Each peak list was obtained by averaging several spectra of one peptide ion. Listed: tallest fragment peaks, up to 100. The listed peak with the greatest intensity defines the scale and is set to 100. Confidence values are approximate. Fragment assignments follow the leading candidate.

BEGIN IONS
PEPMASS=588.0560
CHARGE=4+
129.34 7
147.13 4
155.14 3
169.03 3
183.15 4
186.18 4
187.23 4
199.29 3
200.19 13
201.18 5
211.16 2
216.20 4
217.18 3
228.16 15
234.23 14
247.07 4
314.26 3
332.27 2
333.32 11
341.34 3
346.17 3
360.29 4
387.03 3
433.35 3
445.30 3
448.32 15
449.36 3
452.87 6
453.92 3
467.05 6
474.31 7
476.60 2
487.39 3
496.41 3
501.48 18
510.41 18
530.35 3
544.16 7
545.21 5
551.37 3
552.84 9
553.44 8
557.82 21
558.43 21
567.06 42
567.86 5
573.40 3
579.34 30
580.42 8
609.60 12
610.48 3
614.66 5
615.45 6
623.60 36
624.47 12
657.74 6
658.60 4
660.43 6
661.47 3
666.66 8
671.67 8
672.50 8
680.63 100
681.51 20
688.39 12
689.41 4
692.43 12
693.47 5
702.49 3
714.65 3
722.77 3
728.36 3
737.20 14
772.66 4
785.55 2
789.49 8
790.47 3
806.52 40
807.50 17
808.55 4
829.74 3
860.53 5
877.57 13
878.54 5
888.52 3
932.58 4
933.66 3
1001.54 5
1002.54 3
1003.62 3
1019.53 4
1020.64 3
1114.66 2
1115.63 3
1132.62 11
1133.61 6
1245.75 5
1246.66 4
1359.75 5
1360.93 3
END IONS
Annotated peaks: 147.13 y1 +K, 234.23 y2 +S, 333.32 y3 +V, 448.32 y4 +D, 579.34 y5 +M, 692.43 y6 +I, 806.52 y7 +N, 877.57 y8 +A, 552.84 y10^2 +NI, 609.60 y11^2 +L, 228.16 b2 +IN, 551.37 b5 +EGH, 688.39 b6 +H, 785.55 b7 +P, 932.58 b8 +F, 1019.53 b9 +S, 510.41 b9^2, 1132.62 b10 +L, 567.06 b10^2, 1245.75 b11 +L, 623.60 b11^2, 1359.75 b12 +N, 680.63 b12^2, 737.20 b13^2 +I, 772.66 b14^2 +A, 216.20 y2-H2O, 789.49 y7-NH3, 860.53 y8-NH3, 211.16 b2-NH3, 1001.54 b9-H2O, 501.48 b9-H2O^2, 1115.63 b10-NH3, 557.82 b10-H2O^2, 671.67 b12-H2O^2, 200.19 a2, 449.36 y4+i, 580.42 y5+i, 689.41 b6+i, 693.47 y6+i, 790.47 y7-NH3+i, 807.50 y7+i, 878.54 y8+i, 933.66 b8+i, 1020.64 b9+i, 1133.61 b10+i, 1246.66 b11+i, 1360.93 b12+i
Shortlist:
#1 INEGHHPFSLLNIANIMDVSK	99%
PTMs: none
Chemical formula: C104H165N29O31S
Theoretical neutral mass: 2348.1947 Da
Explained intensity: 70%
Cleavages seen: 17 of 20
Residues whose order the peaks leave open: I1-N2, E3-H5

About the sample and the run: The material is from Zea mays. MS/MS fragmentation: HCD. Fragment tolerance: 0.5 m/z.